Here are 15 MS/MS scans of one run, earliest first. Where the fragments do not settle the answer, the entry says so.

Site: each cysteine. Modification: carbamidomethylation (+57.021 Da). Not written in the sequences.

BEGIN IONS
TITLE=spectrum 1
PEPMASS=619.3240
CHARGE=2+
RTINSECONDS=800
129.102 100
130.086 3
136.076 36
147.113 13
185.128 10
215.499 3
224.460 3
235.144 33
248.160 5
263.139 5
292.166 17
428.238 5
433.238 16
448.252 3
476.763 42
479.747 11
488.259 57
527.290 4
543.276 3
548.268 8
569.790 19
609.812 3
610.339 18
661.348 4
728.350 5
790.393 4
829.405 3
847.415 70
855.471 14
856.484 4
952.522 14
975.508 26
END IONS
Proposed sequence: no reliable match
Observed mass: 1236.633 Da

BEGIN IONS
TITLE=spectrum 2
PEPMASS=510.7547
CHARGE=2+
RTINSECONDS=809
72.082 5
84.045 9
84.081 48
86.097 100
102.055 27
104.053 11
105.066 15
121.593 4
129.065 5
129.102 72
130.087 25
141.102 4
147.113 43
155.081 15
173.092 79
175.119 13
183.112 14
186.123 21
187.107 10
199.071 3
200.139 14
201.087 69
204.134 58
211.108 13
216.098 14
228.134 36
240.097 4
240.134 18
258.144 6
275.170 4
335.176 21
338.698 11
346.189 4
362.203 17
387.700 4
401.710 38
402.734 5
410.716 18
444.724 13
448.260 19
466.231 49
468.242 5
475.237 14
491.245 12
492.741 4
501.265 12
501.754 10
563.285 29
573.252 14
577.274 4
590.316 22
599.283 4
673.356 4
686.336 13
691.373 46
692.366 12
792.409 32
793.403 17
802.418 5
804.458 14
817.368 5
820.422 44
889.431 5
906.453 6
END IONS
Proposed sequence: unknown
Observed mass: 1019.495 Da

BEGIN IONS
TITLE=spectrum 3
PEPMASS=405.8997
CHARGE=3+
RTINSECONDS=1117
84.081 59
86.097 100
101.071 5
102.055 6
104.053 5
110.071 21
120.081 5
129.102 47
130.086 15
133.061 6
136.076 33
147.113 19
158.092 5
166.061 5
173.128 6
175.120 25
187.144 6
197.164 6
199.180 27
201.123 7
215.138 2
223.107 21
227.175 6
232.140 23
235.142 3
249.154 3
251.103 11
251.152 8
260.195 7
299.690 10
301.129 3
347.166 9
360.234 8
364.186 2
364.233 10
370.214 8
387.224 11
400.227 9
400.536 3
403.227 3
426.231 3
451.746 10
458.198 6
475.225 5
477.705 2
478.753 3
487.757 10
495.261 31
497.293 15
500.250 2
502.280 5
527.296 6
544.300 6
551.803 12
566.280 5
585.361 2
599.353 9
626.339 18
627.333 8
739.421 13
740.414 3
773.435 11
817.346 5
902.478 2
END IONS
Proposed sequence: ILSYIEHGKR (90%)
Modifications: none; Elemental formula: C55H90N16O15; Matched intensity: 60%; Bonds covered: 8 of 9; Observed mass: 1214.677 Da; Order not fixed by the main ion series: G8-K9
Identified fragments:
imm. K-NH3 84.081
imm. L/I 86.097
imm. E 102.055
imm. H 110.071
imm. Y 136.076
y1-NH3 158.092
int. LS-CO 173.128
y1 175.120
a2 199.180
int. LS 201.123
int. SY-CO 223.107
b2 227.175
y4++ 249.154
int. SY 251.103
y3 360.234
int. LSY 364.186
y6++ 370.214
p-NH3+++ 400.227
y7++ 451.746
y8++ 495.261
y4 497.293
y9++ 551.803
y5 626.339
y6 739.421
y7 902.478

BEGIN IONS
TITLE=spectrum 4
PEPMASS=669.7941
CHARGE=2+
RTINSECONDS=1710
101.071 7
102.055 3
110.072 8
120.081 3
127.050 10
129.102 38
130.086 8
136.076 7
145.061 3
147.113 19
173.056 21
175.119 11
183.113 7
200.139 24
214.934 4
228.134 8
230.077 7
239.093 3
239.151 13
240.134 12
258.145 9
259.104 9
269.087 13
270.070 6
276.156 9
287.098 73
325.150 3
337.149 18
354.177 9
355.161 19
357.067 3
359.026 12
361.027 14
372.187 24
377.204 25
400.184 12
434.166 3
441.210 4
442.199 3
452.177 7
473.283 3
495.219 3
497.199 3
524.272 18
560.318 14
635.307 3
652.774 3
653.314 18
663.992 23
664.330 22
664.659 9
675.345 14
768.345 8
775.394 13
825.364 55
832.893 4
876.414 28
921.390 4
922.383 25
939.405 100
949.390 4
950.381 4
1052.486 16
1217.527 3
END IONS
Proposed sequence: not identified
Observed mass: 1337.574 Da

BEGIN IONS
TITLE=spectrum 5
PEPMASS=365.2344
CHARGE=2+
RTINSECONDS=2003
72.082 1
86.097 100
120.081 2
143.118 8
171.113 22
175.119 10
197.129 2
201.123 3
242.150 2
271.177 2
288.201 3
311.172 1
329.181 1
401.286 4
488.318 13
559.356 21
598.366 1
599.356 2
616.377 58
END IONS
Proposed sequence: IGASLLR (90%)
Modifications: none; Elemental formula: C32H60N10O9; Matched intensity: 98%; Bonds covered: 6 of 6; Observed mass: 728.454 Da; Order not fixed by the main ion series: none
Identified fragments:
imm. L/I 86.097
a2 143.118
b2 171.113
y1 175.119
int. SL 201.123
b3 242.150
y2-NH3 271.177
y2 288.201
b4-H2O 311.172
b4 329.181
y3 401.286
y4 488.318
y5 559.356
y6-H2O 598.366
y6-NH3 599.356
y6 616.377

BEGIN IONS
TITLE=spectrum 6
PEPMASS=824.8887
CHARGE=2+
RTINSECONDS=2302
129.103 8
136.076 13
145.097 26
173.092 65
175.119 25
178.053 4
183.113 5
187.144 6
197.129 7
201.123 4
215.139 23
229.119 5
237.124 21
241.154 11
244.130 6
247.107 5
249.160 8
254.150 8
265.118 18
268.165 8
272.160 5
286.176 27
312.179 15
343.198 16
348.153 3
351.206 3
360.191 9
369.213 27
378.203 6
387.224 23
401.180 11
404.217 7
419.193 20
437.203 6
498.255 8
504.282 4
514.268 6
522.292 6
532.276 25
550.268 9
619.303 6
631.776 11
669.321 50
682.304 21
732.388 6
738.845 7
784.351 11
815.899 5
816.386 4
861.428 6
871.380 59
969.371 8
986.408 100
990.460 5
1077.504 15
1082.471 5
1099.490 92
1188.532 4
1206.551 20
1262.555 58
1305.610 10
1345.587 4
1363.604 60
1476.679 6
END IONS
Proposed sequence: no peptide assigned
Observed mass: 1647.763 Da

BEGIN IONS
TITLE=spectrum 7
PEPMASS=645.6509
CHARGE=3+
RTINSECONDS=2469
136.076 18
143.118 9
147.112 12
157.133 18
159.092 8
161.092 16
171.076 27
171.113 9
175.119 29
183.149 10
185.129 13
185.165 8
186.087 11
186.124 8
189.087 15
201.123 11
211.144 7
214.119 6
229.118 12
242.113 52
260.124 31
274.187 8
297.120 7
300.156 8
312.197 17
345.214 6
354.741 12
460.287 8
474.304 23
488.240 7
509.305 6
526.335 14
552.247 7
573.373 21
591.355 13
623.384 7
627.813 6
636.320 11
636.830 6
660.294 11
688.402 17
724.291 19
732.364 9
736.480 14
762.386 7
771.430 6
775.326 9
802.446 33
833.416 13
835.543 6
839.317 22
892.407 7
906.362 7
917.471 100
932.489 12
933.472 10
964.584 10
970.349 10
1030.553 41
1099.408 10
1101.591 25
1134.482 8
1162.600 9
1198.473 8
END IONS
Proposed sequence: IKVANPIVEMDGDEM[+15.9949]TR as its M+1 isotope (99%)
Modifications: oxidation on M15; Elemental formula: C80H136N22O29S2; Matched intensity: 23%; Bonds covered: 9 of 16; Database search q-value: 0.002; Observed mass: 1933.931 Da (M+1 peak); Order not fixed by the main ion series: I1-N5, G12-D13, E14-T16
Identified fragments:
y1 175.119
b6++ 312.197
b5-NH3 509.305
b5 526.335
y4 552.247
b6 623.384
y6-CH4SO 660.294
y6 724.291
b7 736.480
y7-CH4SO 775.326
b8 835.543
y7 839.317
y8-CH4SO 906.362
b9 964.584
y8 970.349
y9 1099.408
y10-CH4SO 1134.482
y10 1198.473

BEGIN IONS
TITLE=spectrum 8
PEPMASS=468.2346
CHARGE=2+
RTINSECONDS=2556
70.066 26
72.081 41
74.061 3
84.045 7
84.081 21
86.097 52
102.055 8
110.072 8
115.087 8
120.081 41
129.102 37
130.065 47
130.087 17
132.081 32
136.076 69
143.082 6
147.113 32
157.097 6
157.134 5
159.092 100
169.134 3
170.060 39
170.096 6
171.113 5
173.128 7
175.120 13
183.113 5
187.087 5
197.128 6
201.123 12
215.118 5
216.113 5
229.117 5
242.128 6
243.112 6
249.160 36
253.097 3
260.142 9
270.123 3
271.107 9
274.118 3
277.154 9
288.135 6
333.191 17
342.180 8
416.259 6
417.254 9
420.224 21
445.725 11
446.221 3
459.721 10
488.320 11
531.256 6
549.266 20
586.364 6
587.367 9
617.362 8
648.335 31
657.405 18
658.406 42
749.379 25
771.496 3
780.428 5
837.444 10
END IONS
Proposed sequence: unassigned
Observed mass: 934.455 Da

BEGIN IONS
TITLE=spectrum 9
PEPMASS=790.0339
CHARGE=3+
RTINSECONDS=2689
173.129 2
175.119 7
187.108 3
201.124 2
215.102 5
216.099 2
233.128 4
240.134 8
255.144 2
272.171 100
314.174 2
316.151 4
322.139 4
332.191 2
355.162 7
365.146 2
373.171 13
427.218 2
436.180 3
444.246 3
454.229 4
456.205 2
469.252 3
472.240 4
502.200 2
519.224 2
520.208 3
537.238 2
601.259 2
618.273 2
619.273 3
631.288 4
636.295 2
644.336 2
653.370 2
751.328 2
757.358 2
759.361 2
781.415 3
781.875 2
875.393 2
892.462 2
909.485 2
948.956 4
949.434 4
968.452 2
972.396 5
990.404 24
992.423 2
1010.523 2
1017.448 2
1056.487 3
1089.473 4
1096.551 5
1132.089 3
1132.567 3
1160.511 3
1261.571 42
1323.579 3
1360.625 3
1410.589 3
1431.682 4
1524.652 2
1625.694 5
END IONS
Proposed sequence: not identified
Observed mass: 2367.080 Da

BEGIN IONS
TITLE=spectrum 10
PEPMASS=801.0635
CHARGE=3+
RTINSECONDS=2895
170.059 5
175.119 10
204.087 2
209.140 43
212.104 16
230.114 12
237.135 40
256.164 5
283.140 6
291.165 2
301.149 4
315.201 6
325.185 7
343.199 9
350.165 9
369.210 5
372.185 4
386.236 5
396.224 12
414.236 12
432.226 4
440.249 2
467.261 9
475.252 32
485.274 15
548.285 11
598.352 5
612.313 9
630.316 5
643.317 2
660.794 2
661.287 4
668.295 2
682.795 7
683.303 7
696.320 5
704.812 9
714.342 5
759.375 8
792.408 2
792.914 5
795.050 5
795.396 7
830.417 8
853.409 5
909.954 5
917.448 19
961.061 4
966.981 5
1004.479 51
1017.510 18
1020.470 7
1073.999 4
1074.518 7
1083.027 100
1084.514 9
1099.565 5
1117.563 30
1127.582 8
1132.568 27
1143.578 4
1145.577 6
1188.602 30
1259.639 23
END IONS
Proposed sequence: unassigned
Observed mass: 2400.169 Da

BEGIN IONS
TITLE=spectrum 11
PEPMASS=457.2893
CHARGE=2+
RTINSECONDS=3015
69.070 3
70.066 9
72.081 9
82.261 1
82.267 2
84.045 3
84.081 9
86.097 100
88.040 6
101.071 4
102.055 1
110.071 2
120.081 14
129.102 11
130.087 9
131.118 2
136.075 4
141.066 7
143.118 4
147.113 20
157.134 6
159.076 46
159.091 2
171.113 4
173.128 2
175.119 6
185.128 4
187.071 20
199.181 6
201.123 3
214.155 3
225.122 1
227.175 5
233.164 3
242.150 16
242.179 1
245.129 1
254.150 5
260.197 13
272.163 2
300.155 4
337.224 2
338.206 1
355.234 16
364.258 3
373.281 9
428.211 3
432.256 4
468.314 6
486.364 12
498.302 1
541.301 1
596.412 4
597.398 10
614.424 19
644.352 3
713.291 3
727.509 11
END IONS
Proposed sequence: unknown
Observed mass: 912.564 Da

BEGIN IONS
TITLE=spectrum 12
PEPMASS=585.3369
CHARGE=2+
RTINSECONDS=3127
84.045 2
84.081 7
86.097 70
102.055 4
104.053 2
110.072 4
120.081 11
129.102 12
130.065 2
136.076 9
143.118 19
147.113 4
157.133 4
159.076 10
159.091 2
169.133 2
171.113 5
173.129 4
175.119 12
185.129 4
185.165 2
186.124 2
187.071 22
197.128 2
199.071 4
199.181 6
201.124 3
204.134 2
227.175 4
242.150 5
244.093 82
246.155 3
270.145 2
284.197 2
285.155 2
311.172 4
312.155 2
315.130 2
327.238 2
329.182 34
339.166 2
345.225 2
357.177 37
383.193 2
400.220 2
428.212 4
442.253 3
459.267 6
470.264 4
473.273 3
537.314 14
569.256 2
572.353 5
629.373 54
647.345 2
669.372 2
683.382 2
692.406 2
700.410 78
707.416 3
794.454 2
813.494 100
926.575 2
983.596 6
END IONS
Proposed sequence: no peptide assigned
Observed mass: 1168.659 Da

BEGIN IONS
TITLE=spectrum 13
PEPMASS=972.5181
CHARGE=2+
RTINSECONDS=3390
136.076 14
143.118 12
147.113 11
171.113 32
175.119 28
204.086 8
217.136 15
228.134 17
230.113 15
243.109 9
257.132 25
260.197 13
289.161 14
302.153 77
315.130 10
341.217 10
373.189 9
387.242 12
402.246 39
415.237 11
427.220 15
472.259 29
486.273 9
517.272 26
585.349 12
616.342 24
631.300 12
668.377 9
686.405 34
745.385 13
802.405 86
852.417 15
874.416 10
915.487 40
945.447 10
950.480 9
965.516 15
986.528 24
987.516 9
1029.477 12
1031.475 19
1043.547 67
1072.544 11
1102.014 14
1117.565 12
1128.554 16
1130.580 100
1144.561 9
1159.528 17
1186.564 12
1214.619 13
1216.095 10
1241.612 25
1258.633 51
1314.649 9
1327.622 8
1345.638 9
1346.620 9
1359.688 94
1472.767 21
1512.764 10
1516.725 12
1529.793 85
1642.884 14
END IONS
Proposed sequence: unidentified
Observed mass: 1943.022 Da

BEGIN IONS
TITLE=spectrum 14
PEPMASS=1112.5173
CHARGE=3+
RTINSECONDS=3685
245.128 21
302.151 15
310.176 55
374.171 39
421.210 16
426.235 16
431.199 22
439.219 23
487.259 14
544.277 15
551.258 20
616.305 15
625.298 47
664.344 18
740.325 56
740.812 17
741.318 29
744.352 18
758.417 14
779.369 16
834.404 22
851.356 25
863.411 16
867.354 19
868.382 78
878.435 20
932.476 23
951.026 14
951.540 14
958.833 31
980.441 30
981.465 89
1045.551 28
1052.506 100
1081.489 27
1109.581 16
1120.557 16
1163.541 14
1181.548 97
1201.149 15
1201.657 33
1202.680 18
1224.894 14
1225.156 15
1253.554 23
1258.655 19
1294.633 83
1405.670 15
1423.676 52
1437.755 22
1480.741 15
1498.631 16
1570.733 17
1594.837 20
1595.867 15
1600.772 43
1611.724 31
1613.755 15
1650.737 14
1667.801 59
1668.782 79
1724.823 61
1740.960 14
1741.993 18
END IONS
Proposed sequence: no confident match
Observed mass: 3334.530 Da

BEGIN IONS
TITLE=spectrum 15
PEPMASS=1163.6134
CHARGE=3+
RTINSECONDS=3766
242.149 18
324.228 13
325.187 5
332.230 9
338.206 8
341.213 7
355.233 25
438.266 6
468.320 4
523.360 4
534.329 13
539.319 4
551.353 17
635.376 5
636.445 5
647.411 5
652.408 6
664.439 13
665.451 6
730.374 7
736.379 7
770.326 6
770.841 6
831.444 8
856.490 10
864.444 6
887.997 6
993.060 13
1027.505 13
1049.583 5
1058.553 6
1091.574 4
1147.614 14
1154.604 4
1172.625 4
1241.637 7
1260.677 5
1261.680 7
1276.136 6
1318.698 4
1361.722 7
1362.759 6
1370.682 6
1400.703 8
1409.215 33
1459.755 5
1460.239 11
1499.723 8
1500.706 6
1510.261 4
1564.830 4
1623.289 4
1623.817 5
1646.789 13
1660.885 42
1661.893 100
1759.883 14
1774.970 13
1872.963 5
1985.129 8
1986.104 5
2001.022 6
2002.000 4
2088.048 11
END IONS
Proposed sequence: unknown
Observed mass: 3487.818 Da

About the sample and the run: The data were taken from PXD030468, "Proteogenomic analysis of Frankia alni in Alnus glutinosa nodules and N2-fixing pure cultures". Proteogenomic comparison of the nitrogen-fixing actinobacterium Frankia alni in symbiosis (Alnus glutinosa root nodules, 21 days after inoculation) with nitrogen-replete pure cultures grown on propionate and ammonium. Proteins were quantified by spectral counting to find those more or less abundant in nodules. The sample: organism: Frankia alni; strain: ACN14a. Protein cleavage by trypsin. What were the spectra measured on? Q Exactive HF.